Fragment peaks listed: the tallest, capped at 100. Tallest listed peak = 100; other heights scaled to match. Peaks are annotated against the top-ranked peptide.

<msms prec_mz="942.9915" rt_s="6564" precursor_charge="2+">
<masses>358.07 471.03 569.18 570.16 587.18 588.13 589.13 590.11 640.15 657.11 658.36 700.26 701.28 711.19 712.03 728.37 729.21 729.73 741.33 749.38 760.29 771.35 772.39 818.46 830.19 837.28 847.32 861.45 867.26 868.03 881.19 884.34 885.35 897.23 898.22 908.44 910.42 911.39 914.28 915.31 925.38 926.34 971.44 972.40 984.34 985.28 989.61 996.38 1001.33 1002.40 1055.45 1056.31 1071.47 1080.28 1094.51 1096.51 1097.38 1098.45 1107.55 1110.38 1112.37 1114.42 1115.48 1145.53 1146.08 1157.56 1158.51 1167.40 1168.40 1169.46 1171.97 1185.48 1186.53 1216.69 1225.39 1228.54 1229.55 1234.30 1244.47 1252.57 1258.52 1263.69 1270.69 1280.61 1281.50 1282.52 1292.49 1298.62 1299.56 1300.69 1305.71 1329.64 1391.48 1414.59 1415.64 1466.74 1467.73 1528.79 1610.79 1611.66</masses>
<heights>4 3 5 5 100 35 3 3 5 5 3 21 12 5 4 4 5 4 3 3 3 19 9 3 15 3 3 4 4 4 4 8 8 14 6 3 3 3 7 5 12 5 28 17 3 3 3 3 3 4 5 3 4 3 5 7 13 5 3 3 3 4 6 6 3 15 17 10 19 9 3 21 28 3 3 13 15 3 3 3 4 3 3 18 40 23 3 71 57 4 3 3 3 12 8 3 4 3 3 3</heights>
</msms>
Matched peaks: y6 at 587.18, y7 at 700.26, y8 at 771.35, y9 at 884.34, y10 at 971.44, y11 at 1157.56, y12 at 1228.54, y13 at 1414.59, b3 at 358.07, b6 at 728.37, b7 at 914.28, b8 at 1001.33, b9 at 1114.42, b10 at 1185.48, b11 at 1298.62, b13 at 1466.74, b15 at 1610.79, y6-18 at 569.18, b5-17 at 640.15, b6-17 at 711.19, b7-17 at 897.23, b8-17 at 984.34, b9-18 at 1096.51, b9-17 at 1097.38, b10-18 at 1167.40, b10-17 at 1168.40, b11-18 at 1280.61, b11-17 at 1281.50, y6 isotope at 588.13, y7 isotope at 701.28, y8 isotope at 772.39, b7-17 isotope at 898.22, b7 isotope at 915.31, y10 isotope at 972.40, b8-17 isotope at 985.28, b9-17 isotope at 1098.45, b10-17 isotope at 1169.46, b11-17 isotope at 1282.52, b11 isotope at 1299.56, y13 isotope at 1415.64, b13 isotope at 1467.73, b15 isotope at 1611.66
Matches:
* GNWLWAWSLAIPAGSQK [99%]
Formula: C90H129N23O22
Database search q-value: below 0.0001
Precursor neutral mass: 1883.968 Da

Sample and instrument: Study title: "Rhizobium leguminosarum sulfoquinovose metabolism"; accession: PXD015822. The sample was obtained from Rhizobium cf. leguminosarum. Experimental condition: material: whole cell lysate; treatment: sulfoquinovose. Cleavage enzyme: trypsin. Instrument and fragmentation method: LTQ Orbitrap Elite, CID. Low-resolution MS/MS; allow 0.5 m/z on fragment masses.